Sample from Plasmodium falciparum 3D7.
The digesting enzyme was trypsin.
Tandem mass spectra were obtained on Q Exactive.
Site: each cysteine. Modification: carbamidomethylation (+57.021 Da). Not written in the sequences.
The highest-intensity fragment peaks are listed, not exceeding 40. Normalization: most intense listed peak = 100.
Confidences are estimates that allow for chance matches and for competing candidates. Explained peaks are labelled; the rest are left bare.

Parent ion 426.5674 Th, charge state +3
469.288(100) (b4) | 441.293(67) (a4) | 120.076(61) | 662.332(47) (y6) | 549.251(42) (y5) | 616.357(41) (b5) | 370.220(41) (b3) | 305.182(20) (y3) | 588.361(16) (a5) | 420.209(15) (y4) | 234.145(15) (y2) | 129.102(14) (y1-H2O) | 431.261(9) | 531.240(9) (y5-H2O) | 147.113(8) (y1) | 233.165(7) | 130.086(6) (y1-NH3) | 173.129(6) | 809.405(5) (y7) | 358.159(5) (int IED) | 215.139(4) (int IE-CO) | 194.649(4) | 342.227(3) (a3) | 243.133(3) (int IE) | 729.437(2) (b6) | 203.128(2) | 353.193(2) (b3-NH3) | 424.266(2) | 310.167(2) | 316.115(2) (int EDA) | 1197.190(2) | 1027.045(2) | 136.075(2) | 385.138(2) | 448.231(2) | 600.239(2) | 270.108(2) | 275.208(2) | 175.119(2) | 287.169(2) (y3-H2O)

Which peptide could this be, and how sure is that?
RVNVFIEDASK
How sure: 0.99

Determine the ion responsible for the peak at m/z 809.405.
The annotation at m/z 809.405 is y7, which stands for the last 7 residues (FIEDASK), charge 1+.

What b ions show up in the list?
b3, b4, b5 and b6.

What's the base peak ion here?
m/z 469.288 is identified as b4, representing the first 4 residues (RVNV), charge 1+.

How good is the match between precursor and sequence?
The error is +2.2 ppm, given a calculated m/z of 426.5665.